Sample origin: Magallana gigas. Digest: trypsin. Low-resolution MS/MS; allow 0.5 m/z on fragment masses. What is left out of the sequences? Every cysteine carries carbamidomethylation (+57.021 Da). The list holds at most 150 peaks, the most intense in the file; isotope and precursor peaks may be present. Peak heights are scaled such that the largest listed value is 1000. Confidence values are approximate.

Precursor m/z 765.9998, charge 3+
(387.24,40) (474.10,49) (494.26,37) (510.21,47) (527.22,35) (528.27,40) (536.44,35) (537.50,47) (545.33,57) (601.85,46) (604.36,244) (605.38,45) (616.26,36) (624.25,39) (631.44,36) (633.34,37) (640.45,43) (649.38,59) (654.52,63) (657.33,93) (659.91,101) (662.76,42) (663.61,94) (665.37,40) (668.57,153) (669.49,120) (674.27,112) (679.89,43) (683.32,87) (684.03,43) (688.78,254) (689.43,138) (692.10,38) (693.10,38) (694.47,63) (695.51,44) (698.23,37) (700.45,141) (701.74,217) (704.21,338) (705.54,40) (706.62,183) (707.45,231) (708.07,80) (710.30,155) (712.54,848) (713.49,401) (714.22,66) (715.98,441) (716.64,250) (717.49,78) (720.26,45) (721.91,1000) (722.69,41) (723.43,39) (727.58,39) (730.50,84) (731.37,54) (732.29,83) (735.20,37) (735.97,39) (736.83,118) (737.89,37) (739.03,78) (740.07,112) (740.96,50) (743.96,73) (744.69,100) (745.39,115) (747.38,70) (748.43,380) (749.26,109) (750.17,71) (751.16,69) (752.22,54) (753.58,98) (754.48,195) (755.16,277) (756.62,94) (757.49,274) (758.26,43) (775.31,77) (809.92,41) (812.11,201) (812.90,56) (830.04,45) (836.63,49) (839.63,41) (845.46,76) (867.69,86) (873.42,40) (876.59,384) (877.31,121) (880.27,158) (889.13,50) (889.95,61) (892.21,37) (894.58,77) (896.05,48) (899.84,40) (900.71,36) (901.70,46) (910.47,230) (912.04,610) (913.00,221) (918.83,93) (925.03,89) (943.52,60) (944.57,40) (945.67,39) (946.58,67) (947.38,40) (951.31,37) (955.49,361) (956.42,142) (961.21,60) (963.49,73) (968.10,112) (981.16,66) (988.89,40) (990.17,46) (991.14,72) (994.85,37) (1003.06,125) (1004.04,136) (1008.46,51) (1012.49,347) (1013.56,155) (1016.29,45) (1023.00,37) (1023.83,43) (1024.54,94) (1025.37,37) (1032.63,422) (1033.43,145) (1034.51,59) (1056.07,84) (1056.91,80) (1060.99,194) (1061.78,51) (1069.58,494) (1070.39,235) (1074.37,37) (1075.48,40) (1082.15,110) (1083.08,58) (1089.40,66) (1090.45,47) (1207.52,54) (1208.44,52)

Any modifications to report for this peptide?
Yes - oxidation on M18.

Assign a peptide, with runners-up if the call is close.
* SANNSAESEAKPESKQEM[Oxidation]EVD [almost certain]

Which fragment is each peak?
721.91 is b20+++, 912.04 is y16++, 1069.58 is y19++, 1032.63 is b19++, 876.59 is y15++, 955.49 is y17++, 1012.49 is y18++, 704.21 is y12++, 604.36 is y10++, 701.74 is b14++, 812.11 is y14++, 668.57 is y11++, 674.27 is b7, 968.10 is b18++, 1082.15 is b20++, 657.33 is b7-NH3, 1089.40 is b11, 1207.52 is y10, 474.10 is b5, 1090.45 is b11 13C, 387.24 is b4

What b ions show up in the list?
b4, b5, b7, b11, b14, b18, b19 and b20.